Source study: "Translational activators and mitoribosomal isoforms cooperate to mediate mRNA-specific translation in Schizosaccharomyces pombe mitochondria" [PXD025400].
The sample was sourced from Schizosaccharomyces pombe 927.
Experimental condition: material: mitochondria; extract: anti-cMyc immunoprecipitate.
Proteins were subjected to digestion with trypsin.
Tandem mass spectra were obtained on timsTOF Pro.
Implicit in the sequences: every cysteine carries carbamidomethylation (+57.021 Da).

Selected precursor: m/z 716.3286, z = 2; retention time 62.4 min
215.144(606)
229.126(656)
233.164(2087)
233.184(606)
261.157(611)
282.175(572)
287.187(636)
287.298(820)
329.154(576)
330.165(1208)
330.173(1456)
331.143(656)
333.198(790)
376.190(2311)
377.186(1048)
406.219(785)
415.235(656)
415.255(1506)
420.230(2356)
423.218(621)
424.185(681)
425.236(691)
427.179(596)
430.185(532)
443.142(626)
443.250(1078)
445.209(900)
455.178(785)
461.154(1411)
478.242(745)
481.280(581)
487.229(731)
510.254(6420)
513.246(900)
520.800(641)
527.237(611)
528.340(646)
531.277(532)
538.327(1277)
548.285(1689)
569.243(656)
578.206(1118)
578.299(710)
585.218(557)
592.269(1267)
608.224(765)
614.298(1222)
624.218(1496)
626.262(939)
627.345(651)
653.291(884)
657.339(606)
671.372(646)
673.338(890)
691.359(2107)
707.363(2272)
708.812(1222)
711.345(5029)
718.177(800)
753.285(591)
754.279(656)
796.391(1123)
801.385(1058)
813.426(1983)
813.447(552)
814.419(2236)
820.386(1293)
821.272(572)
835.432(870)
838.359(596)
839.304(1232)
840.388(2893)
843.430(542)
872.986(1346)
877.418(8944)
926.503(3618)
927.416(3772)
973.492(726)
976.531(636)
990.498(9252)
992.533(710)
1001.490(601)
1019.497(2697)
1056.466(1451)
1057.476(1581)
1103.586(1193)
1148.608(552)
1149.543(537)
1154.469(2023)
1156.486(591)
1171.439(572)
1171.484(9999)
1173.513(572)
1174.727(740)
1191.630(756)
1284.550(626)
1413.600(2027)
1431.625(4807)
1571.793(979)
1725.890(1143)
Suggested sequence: FIDESEYQSWK (99%)
Modifications: none | Molecular formula: C66H90N14O22 | Cleavages seen: 9 of 10 | Protein: Phospholipid-transporting ATPase dnf1 (dnf1, Q9UT43) | Neutral mass: 1430.643 Da
Ion assignments: {"y9": 1171.484, "y5": 711.345, "y7": 927.416, "y6": 840.388, "y3": 420.230, "b3": 376.190, "a2": 233.164, "y9-NH3": 1154.469, "y4": 548.285, "y8 13C": 1057.476, "y8": 1056.466, "DESE internal": 461.154, "b5": 592.269, "y2": 333.198, "y10": 1284.550, "b2": 261.157}
Probably mixed in: LESILGEQM[Oxidation]LQR, 2+, precursor 716.88. Ions: b3 330.165, b4 443.250, y5 691.359, y7 877.418, y8 990.498, y9 1103.586